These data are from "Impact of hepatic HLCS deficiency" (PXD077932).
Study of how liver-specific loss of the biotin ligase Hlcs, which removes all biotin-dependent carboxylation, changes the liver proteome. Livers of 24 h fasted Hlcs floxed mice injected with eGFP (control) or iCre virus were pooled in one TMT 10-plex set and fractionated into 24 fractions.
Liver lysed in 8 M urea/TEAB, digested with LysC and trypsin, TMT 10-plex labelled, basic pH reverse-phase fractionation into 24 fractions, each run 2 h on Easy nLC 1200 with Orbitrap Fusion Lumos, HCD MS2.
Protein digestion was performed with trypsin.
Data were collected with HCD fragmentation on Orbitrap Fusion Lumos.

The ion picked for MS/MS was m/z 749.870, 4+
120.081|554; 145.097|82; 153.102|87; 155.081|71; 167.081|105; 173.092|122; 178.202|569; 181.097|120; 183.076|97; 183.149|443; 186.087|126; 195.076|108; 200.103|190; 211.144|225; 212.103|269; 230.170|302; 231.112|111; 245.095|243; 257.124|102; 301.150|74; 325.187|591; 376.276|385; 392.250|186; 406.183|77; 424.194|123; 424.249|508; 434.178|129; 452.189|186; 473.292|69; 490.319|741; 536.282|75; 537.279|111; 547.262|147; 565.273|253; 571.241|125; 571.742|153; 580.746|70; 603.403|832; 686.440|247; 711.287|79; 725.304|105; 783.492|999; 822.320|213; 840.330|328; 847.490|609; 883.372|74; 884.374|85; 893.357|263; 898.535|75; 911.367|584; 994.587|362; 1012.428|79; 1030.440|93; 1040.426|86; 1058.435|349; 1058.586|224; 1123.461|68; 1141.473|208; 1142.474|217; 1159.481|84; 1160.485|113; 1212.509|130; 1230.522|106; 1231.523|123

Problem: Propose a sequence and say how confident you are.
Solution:
  EANHLC[Carbamidomethyl]DAFTAQAGQPINPNPM[Oxidation]LNK[TMT6plex], 0.95
  EANHLC[Carbamidomethyl]DAFTAQAGQPINPNP[Oxidation]MLNK[TMT6plex], 0.05

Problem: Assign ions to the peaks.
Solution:
- 376.28: y1
- 490.32: y2
- 603.40: y3
- 847.49: y5
- 424.25: y5++
- 1058.59: y7
- 452.19: b4
- 565.27: b5
- 725.30: b6
- 840.33: b7
- 911.37: b8
- 1058.44: b9
- 1159.48: b10
- 1230.52: b11
- 473.29: y2-NH3
- 686.44: y4-CH4SO
- 783.49: y5-CH4SO
- 392.25: y5-CH4SO++
- 994.59: y7-CH4SO
- 183.08: b2-H2O
- 434.18: b4-H2O
- 547.26: b5-H2O
- 822.32: b7-H2O
- 893.36: b8-H2O
- 1040.43: b9-H2O
- 1141.47: b10-H2O
- 571.24: b10-H2O++
- 1212.51: b11-H2O
- 173.09: a2
- 424.19: a4
- 537.28: a5
- 883.37: a8
- 1030.44: a9
- 183.15: internal PI-CO
- 186.09: internal AN
- 200.10: internal AQ
- 211.14: internal PI
- 212.10: internal NP
- 245.10: internal PM[Oxidation]
- 257.12: internal QAG
- 301.15: internal TAQ
- 325.19: internal PIN
- 536.28: internal PINPN
- 120.08: imm. F
- 230.17: whole tag
- 571.74: b10-H2O++ isotope
- 1142.47: b10-H2O isotope
- 1160.49: b10 isotope
- 1231.52: b11 isotope

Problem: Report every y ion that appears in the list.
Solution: y1, y2, y3, y5 and y7.

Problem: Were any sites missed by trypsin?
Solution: Zero missed sites.